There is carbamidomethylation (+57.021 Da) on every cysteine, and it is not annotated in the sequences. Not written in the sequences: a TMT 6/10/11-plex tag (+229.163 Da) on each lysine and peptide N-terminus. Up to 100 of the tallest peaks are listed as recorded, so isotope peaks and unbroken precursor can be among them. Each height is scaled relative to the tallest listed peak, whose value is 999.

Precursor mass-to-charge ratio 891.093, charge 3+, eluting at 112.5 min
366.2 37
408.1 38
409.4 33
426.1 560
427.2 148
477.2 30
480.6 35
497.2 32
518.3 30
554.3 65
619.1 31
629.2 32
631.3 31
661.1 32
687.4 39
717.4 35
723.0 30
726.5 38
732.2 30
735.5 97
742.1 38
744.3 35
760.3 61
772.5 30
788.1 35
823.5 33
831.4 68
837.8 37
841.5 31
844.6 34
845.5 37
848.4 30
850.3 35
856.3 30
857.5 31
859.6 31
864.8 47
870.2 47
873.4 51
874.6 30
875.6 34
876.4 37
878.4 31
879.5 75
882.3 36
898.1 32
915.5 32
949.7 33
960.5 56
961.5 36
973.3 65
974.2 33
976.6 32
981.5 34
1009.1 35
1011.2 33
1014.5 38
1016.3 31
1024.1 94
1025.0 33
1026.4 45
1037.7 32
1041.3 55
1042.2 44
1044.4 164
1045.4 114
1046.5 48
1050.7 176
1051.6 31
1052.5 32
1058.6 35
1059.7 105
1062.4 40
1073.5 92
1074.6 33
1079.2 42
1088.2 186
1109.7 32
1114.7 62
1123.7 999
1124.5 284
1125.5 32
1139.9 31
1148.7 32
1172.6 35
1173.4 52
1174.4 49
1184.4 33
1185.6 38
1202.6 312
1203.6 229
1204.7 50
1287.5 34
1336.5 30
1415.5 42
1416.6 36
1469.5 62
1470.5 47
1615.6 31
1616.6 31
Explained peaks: y4 426.1, y5 497.2, y6 554.3, y9 841.5, y11 1026.4, y15 1469.5, y15^2 735.5, y17^2 856.3, b3 518.3, b4 631.3, b6 831.4, b7 960.5, b8 1073.5, b9 1202.6, b17^2 1024.1, b18^2 1059.7, b19^2 1088.2, b20^2 1123.7, b18-H2O^2 1050.7, y4 13C 427.2, b7 13C 961.5, b8 13C 1074.6, b9 13C 1203.6, y15 13C 1470.5
Ranked matches:
1. CGALSLELEPADCGQDTAGAPPGR | almost certain
Modified residues: only the fixed ones
Matched intensity: 52%
Bond coverage: 12 of 23
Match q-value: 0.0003
Source protein: Heat shock 70 kDa protein 12B (HSPA12B, Q96MM6)
Species: Homo sapiens
Neutral mass: 2670.257 Da

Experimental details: The analysed material came from Homo sapiens. The study engineers an Fc-based transport vehicle binding CD98hc (SLC3A2) to carry antibodies across the blood-brain barrier, and characterises its kinetics and biodistribution in knock-in mice and cynomolgus monkeys. These runs are TMT-multiplexed proteomics of isolated brain vessels (capillaries), likely used to profile membrane transporter targets such as CD98hc at the blood-brain barrier. The runs are two TMT sets, each split into 8 high-pH fractions. The enzyme used for digestion was trypsin. These are CID spectra acquired on Orbitrap Fusion. Fragment m/z values are accurate only to about 0.5.